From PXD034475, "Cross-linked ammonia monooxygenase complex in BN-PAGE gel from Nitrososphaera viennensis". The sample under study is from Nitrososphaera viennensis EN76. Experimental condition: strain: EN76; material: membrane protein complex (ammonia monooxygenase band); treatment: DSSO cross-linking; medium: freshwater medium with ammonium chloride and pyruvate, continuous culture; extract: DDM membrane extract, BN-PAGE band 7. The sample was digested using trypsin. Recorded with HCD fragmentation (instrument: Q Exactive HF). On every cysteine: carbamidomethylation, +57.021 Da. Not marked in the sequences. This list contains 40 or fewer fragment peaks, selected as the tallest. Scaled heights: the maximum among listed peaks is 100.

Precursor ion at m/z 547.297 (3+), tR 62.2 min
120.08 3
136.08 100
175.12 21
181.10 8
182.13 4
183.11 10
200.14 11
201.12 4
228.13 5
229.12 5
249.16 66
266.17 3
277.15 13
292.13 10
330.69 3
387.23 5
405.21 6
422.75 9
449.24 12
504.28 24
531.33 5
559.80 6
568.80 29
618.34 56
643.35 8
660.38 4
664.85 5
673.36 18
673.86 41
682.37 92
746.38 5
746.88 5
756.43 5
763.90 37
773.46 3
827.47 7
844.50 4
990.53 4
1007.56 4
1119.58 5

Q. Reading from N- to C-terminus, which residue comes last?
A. R, that is, arginine.

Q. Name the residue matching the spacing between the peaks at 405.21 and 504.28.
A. Delta = 99.07; match: valine (V) (residue mass 99.07).

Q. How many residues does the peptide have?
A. It has 13 residues.

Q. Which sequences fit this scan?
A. LYQVEYAIETVRR
Estimated confidence: almost certain, 99%

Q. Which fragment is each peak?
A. [(136.08, "immonium Y"), (682.37, "y11 2+"), (249.16, "a2"), (618.34, "y10 2+"), (673.86, "y11-NH3 2+"), (763.90, "y12 2+"), (568.80, "y9 2+"), (504.28, "b4"), (175.12, "y1"), (673.36, "y11-H2O 2+"), (277.15, "b2"), (200.14, "int. QV-CO"), (292.13, "int. YQ"), (183.11, "int. TV-H2O"), (422.75, "y7 2+"), (643.35, "y5-NH3"), (827.47, "y7-NH3"), (405.21, "b3"), (559.80, "y9-H2O 2+"), (531.33, "y4"), (387.23, "y6 2+"), (229.12, "int. VE"), (228.13, "int. QV"), (756.43, "y6-NH3"), (1119.58, "y9-NH3"), (660.38, "y5"), (844.50, "y7"), (990.53, "y8-NH3"), (201.12, "int. TV"), (1007.56, "y8"), (330.69, "y5 2+"), (266.17, "y4 2+"), (773.46, "y6")]

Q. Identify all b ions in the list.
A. b2, b3 and b4.

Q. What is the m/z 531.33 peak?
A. m/z 531.33, ion y4, the last 4 residues (TVRR), charge 1+.

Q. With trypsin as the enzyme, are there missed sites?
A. Yes: after R12 (1 in all).

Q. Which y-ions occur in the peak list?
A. y1, y4, y5, y6, y7, y8, y9, y10, y11 and y12.